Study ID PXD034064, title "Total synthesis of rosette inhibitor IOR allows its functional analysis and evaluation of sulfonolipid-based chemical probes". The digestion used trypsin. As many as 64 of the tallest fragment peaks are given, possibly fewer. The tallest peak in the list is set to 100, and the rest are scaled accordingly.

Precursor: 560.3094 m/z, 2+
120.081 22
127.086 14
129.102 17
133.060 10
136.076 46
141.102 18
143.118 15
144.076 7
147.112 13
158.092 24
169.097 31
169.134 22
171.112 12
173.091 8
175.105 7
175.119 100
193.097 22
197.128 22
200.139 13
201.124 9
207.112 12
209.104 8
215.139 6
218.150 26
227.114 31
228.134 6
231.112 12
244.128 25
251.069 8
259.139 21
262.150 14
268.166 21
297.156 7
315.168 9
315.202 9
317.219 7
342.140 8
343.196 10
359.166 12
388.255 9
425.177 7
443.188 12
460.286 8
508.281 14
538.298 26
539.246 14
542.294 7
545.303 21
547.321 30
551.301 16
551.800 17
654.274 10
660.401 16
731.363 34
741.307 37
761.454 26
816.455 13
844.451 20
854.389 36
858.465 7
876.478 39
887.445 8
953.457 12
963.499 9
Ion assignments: y1 +R (175.12), y4 +ALT (460.29), y5 +S (547.32), y6 +I (660.40), y7 +T (761.45), y8 +D (876.48), b3 +SRD (359.17), b7 (731.36), b8 +L (844.45), y1-NH3 (158.09), y2-NH3 (259.14), y8-H2O (858.47), y9-NH3^2+ (508.28), b2-NH3 (227.11), b3-NH3 (342.14), b4-NH3 (443.19), a8 (816.46), prec-H2O^2+ (551.30), prec-NH3^2+ (551.80)
Best match: SRDTISALTR
Certainty: very strong, 99%
Theoretical neutral mass: 1118.6044 Da
Precursor mass error: -0.1 ppm
Share of listed intensity explained: 40%
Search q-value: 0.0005
Observed mass: 1118.604 Da
Order not shown by the fragments: S1-R2